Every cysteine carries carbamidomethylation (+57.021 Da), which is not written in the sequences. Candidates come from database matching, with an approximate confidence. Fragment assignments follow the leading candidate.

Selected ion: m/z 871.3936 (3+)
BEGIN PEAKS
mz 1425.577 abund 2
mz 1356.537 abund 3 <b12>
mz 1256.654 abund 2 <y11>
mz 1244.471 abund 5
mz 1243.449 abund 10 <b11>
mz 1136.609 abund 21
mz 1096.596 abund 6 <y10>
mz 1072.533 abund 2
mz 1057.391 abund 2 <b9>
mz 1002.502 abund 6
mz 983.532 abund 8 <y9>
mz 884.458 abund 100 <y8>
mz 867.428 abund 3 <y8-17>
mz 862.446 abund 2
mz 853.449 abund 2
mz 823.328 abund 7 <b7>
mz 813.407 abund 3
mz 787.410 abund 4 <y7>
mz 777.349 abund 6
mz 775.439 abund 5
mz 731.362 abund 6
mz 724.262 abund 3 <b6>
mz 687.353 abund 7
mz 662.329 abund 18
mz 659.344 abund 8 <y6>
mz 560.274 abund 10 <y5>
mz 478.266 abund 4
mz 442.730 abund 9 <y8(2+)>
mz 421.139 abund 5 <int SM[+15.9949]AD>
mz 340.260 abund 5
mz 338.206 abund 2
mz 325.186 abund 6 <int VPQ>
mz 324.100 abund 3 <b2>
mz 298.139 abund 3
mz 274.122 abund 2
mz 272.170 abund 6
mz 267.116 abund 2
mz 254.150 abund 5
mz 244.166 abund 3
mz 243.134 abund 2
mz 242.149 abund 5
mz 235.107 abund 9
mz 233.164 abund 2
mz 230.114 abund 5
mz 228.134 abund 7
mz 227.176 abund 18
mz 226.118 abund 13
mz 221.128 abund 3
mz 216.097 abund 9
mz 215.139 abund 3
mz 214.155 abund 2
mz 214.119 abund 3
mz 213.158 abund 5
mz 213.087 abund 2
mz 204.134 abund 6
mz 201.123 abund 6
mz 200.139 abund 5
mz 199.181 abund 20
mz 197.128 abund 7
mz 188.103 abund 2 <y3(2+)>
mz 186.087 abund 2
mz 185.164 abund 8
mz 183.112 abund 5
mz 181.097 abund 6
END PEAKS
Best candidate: YCVGDEVSM[+15.9949]ADLCLVPQVANAER (high)
Mods: oxidation on M9
Formula: C108H174N30O39S3
Calculated mass: 2611.1717 Da
Explained intensity: 41%
Bond coverage: 13 of 22
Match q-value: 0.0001
Protein: Maleylacetoacetate isomerase (GSTZ1, A0A674GU85)
Species: Taeniopygia guttata
Measured neutral mass: 2611.159 Da

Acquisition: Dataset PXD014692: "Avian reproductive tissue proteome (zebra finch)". Species of origin: Taeniopygia guttata. The study characterises the germline-restricted chromosome (GRC) of the zebra finch and tests whether GRC-linked gene paralogs are translated. Testes from seven males and ovaries from two females were analysed by gel-fractionated shotgun proteomics, searching for peptides specific to GRC-linked versus autosomal paralogs. Conditions of this sample: run type: fraction series; extract: RIPA buffer protein extract, SDS-PAGE in-gel tryptic digest. The proteins were cleaved with trypsin. Instrument = Q Exactive; fragmentation = HCD.